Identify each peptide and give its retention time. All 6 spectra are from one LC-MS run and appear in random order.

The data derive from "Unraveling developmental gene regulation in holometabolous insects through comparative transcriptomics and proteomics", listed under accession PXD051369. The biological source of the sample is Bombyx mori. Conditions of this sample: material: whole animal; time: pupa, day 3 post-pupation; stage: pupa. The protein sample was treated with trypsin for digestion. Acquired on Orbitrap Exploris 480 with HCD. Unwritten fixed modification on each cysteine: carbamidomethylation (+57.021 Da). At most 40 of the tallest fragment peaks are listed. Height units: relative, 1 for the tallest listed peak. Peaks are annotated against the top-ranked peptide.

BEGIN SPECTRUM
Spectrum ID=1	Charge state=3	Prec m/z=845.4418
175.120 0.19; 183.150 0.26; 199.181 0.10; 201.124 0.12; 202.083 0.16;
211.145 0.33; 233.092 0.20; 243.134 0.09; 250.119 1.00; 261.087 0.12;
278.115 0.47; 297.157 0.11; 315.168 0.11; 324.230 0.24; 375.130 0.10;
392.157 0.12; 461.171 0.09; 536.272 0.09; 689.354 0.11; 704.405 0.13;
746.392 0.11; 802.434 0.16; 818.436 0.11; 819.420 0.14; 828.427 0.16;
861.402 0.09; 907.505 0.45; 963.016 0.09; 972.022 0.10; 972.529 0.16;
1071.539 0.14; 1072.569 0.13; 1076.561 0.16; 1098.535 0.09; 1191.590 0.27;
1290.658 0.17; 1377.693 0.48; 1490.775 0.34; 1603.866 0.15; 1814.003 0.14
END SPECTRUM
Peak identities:
ion	m/z
y1+	175.120
y6+	704.405
y7+	819.420
y9+	1076.561
y10+	1191.590
y11+	1290.658
y12+	1377.693
y12++	689.354
y13+	1490.775
y14+	1603.866
y14++	802.434
y16+	1814.003
y16++	907.505
y17++	972.022
b2+	278.115
b3+	392.157
y17-H2O++	963.016
b2-NH3+	261.087
b3-NH3+	375.130
b19-H2O++	1071.539
a2+	250.119
internal PI-CO	183.150
internal SI	201.124
internal NS	202.083
internal PI	211.145
internal IE	243.134
internal NSI-H2O	297.157
internal NSI	315.168
internal PII	324.230
y17++ isotope	972.529
Sequence: NYNSIEPIILSVDEKDEVTISR [firm]
Recorded at 100.6 min

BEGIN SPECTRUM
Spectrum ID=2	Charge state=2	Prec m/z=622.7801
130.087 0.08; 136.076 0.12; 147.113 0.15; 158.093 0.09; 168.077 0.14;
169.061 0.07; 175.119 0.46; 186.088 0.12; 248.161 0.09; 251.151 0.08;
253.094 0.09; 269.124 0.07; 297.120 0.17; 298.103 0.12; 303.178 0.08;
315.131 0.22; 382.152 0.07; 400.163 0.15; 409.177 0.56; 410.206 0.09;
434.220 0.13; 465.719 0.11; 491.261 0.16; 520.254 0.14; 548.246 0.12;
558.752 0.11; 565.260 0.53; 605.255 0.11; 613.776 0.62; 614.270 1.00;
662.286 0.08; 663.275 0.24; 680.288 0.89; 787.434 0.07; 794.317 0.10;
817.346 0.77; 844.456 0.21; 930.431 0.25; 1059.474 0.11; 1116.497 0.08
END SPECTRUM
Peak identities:
ion	m/z
y1+	175.119
y2+	303.178
y3+	434.220
y4+	565.260
y6+	817.346
y6++	409.177
y7+	930.431
y7++	465.719
y8+	1059.474
y9+	1116.497
y9++	558.752
b2+	186.088
b3+	315.131
b2-H2O+	168.077
b2-NH3+	169.061
b3-H2O+	297.120
b3-NH3+	298.103
b4-H2O+	410.206
b5-NH3+	548.246
b6-H2O+	662.286
b6-NH3+	663.275
b7-NH3+	794.317
a2+	158.093
precursor-H2O++	613.776
precursor-NH3++	614.270
internal LH	251.151
internal HD	253.094
Sequence: QGELHDMMQR [firm]
Recorded at 41.1 min

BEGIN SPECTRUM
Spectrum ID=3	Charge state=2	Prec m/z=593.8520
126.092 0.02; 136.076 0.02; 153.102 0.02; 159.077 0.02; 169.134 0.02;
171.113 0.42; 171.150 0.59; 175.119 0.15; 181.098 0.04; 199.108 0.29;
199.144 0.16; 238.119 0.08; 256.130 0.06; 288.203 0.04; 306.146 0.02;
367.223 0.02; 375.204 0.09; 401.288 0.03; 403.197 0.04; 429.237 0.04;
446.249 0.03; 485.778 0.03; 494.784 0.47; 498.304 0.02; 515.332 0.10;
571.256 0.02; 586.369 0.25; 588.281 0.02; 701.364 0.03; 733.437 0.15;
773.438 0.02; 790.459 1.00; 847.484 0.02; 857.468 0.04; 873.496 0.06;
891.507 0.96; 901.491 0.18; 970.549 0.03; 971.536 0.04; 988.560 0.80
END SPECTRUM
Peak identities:
ion	m/z
y1+	175.119
y2+	288.203
y3+	401.288
y4+	515.332
y5+	586.369
y6+	733.437
y6++	367.223
y7+	790.459
y8+	891.507
y9+	988.560
y9++	494.784
b2+	199.144
y4-NH3+	498.304
y7-NH3+	773.438
y8-H2O+	873.496
y9-H2O+	970.549
y9-NH3+	971.536
y9-H2O++	485.778
a2+	171.150
internal TG	159.077
internal PT-CO	171.113
internal PT-H2O	181.098
internal PT	199.108
internal PTG-H2O	238.119
internal PTG	256.130
internal TGF	306.146
internal PTGF	403.197
internal PTGFAN	588.281
Sequence: VVPTGFANLLR [firm]
Recorded at 97.9 min

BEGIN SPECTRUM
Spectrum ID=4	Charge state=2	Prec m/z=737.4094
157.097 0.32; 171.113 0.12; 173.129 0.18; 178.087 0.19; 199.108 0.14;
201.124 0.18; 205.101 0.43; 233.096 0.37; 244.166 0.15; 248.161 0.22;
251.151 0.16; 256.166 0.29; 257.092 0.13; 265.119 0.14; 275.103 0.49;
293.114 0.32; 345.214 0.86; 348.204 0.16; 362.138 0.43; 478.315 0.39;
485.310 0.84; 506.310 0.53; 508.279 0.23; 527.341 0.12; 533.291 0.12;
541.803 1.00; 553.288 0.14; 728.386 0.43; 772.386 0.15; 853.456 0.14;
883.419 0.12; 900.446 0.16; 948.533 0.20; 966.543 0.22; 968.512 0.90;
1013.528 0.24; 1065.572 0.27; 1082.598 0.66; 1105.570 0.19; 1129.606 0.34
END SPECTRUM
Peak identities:
ion	m/z
y2+	248.161
y3+	345.214
y4+	508.279
y8+	968.512
y9+	1105.570
y9++	553.288
b2+	157.097
b3+	256.166
b5+	506.310
b8+	853.456
b9+	966.543
b10+	1129.606
b9-H2O+	948.533
a5+	478.315
internal LHP	348.204
Sequence: VGVLHPYSIYPTK [firm]
Likely interfering peptide: TMEVLQDGDPGLAK (2+), giving b2+ 233.096, b3+ 362.138, y5+ 485.310, y8+ 772.386, y9+ 900.446, y10+ 1013.528
Recorded at 70.3 min

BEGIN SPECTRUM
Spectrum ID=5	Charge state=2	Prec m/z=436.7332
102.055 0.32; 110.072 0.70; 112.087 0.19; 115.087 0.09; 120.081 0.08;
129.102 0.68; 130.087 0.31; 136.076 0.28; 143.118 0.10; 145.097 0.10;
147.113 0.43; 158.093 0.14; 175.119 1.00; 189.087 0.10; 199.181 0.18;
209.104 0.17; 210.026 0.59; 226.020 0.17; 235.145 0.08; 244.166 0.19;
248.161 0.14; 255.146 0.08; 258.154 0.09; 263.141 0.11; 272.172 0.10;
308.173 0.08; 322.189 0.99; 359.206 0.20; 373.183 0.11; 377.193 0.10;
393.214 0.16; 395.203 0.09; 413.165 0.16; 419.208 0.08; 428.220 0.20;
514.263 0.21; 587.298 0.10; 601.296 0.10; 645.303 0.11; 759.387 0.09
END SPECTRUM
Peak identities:
ion	m/z
y1+	175.119
y2+	272.172
y3+	359.206
b4+	514.263
b5+	601.296
y1-NH3+	158.093
y2-NH3+	255.146
precursor-NH3++	428.220
imm E	102.055
imm R-NH3	112.087
Sequence: RLEDSPR [good]
Recorded at 19.4 min

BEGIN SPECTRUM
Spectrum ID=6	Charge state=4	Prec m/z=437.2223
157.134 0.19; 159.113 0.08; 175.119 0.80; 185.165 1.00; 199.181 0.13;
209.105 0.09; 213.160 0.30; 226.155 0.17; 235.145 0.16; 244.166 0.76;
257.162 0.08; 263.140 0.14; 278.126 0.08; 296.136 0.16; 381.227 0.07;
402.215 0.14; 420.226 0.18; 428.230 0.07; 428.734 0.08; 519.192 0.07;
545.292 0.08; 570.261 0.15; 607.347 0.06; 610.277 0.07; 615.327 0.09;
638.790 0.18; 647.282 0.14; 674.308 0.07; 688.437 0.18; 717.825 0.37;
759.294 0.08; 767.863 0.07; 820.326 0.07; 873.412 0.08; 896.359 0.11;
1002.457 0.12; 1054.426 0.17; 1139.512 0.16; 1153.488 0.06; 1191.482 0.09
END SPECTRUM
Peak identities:
ion	m/z
y2+	244.166
y3+	381.227
y5+	615.327
y7+	873.412
y8+	1002.457
y9+	1139.512
y9++	570.261
y10++	638.790
y11++	674.308
y12++	717.825
b2+	213.160
y2-H2O+	226.155
b8-H2O++	428.230
a2+	185.165
internal AH	209.105
internal SAH-H2O	278.126
internal SAH	296.136
Sequence: VLVSAHHEEEYAHPK [firm]
Recorded at 31.0 min